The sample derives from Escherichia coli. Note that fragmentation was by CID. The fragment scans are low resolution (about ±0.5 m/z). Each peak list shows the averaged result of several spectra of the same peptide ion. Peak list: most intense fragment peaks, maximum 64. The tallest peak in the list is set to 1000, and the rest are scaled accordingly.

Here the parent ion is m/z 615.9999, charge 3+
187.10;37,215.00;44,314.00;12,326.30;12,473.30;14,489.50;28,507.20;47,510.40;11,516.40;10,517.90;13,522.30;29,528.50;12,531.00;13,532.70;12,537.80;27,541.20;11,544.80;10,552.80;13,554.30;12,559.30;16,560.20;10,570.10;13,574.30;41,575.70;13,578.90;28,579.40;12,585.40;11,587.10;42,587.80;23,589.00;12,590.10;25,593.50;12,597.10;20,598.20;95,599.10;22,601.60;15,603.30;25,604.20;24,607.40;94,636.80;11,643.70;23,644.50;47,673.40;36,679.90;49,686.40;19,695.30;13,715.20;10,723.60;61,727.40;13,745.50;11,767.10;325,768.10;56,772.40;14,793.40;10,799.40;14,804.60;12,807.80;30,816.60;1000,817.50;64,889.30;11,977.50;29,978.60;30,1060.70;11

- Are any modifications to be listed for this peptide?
  No, there is none to report.

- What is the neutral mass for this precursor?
  Subtract 1.00728 from the m/z and multiply the result by 3: 1844.978 Da.

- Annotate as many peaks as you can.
  574.30 y_5, 673.40 y_6 +V, 522.30 y_9++ +DRV, 644.50 y_11++ +MI, 679.90 y_12++ +A, 723.60 y_13++ +S, 767.10 y_14++ +S, 816.60 y_15++ +V, 537.80 b_10++, 187.10 a_2

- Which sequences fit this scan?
  TLVSSAMIDRVVNDLGR
Estimated probability: 99%